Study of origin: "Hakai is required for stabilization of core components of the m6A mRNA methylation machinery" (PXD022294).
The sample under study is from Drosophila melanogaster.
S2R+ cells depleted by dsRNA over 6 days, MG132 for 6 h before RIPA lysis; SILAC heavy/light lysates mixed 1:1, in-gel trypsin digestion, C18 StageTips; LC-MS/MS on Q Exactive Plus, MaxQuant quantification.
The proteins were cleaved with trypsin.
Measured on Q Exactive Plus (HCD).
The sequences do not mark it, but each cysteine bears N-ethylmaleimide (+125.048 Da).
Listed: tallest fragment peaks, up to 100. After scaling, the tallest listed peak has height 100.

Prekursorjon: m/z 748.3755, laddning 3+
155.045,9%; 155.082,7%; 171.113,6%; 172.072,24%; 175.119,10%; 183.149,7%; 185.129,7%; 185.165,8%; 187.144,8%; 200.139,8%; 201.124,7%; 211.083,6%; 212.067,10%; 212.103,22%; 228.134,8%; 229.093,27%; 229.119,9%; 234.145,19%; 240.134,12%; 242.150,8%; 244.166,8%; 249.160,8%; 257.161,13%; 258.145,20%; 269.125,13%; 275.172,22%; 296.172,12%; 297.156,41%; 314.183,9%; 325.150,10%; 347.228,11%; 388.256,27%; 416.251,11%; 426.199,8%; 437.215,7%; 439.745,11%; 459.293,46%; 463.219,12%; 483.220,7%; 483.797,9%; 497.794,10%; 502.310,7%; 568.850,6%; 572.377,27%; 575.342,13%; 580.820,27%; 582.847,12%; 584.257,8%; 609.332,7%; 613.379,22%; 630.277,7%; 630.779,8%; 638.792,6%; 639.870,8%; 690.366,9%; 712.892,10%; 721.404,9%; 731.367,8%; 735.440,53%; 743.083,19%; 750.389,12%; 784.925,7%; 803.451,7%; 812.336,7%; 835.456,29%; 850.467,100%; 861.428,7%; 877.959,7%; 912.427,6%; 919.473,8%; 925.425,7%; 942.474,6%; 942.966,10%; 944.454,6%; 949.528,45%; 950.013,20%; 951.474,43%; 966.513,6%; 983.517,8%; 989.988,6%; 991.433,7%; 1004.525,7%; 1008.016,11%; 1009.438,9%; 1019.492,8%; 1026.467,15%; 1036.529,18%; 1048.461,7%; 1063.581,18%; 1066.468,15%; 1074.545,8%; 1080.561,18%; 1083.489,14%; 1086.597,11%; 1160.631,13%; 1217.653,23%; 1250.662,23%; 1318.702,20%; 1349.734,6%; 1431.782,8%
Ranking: {"GNGLM[+15.9949]ADHLTGPNVDYLALQK": "99%"}
Calculated mass: 2242.1052 Da
Precursor error: -0.2 ppm
Bond coverage: 17 of 20
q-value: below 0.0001
Precursor neutral mass: 2242.105 Da
Order not fixed by the main ion series: G1-N2, A6-D7, Q20-K21
Fragment ions:
m/z 275.172: y2
m/z 388.256: y3
m/z 459.293: y4
m/z 572.377: y5
m/z 735.440: y6
m/z 850.467: y7
m/z 949.528: y8
m/z 1063.581: y9
m/z 1160.631: y10
m/z 580.820: y10++
m/z 1217.653: y11
m/z 609.332: y11++
m/z 1318.702: y12
m/z 1431.782: y13
m/z 784.925: y14++
m/z 877.959: y16++
m/z 951.474: y17++
m/z 1008.016: y18++
m/z 1036.529: y19++
m/z 172.072: b2
m/z 229.093: b3
m/z 812.336: b8
m/z 925.425: b9
m/z 463.219: b9++
m/z 1026.467: b10
m/z 1083.489: b11
m/z 257.161: y2-H2O
m/z 258.145: y2-NH3
m/z 919.473: y17-CH4SO++
m/z 942.474: y17-H2O++
m/z 942.966: y17-NH3++
m/z 1004.525: y19-CH4SO++
m/z 155.045: b2-NH3
m/z 211.083: b3-H2O
m/z 212.067: b3-NH3
m/z 325.150: b4-NH3
m/z 861.428: b9-CH4SO
m/z 1009.438: b10-NH3
m/z 1019.492: b11-CH4SO
m/z 1066.468: b11-NH3
m/z 638.792: b13-H2O++
m/z 155.082: GP internal
m/z 171.113: GL internal
m/z 185.129: LA internal
m/z 212.103: PN internal
m/z 242.150: LQ internal
m/z 269.125: GPN internal
m/z 426.199: PNVD internal
m/z 437.215: ADHL internal
Probable co-eluting peptide: RGTIGKPGQVGINYLDLDLSK, charge 3, m/z 748.75; its peaks: y2 234.145, y3 347.228, y5 575.342, b6 613.379, y6 690.366, y7 803.451, y8 966.513, y9 1080.561, y11 1250.662, y12 1349.734